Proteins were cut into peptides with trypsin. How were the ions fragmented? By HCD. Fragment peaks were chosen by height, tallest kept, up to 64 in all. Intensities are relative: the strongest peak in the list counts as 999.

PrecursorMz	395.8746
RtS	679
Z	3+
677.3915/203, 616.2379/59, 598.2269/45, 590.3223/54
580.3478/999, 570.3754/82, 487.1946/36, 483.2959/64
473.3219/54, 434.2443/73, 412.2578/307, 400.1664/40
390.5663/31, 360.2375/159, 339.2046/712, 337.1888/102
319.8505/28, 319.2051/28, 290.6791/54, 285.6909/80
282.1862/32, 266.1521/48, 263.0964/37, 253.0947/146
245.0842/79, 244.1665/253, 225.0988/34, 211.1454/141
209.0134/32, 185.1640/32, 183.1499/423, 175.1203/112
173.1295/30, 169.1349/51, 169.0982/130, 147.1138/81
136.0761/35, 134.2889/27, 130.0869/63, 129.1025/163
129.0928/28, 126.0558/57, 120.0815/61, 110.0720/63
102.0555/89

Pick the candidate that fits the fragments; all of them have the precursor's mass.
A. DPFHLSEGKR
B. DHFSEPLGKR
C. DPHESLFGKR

The answer is DHFSEPLGKR, option B. In terms of matched b and y ions, the counts are 2 for A, 9 for B and 2 for C.

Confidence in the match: 99%
Fragment annotation: 102.0555 [imm. E] | 110.0720 [imm. H] | 120.0815 [imm. F] | 175.1203 [y1] | 225.0988 [a2] | 253.0947 [b2] | 285.6909 [y5^2] | 360.2375 [y3] | 400.1664 [b3] | 473.3219 [y4] | 487.1946 [b4] | 570.3754 [y5] | 598.2269 [b5-H2O] | 616.2379 [b5]